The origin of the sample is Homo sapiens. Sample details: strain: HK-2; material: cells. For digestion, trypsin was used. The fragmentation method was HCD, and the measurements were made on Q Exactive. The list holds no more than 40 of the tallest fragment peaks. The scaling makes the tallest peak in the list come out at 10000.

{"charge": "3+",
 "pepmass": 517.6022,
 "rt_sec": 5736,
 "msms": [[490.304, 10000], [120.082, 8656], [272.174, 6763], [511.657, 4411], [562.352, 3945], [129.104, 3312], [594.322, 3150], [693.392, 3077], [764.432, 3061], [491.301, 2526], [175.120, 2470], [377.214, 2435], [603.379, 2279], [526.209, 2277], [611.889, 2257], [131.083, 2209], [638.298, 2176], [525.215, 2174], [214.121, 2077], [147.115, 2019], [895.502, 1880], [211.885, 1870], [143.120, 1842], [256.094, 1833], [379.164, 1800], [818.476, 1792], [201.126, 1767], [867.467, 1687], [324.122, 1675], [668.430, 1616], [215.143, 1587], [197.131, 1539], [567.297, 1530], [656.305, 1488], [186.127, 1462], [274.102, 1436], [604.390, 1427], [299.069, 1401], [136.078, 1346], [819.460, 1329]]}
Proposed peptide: QPDMAIMAVNSFVK - fairly high, 90%
PTMs: none
Monoisotopic mass: 1549.7633 Da
Error: +13.8 ppm
Intensity explained: 31%
Bonds covered: 6 of 13
Protein match: AP-2 complex subunit beta (AP2B1, P63010)
Position in protein: 80-93
Measured neutral mass: 1549.785 Da
Termini: one end was not made by the enzyme
Fragment ions:
120.082  F immonium
129.104  y1-H2O+
594.322  y5+
693.392  y6+
764.432  y7+
638.298  b6-H2O+
525.215  b5-H2O+
147.115  y1+
324.122  b3-NH3+
197.131  y3++
656.305  b6+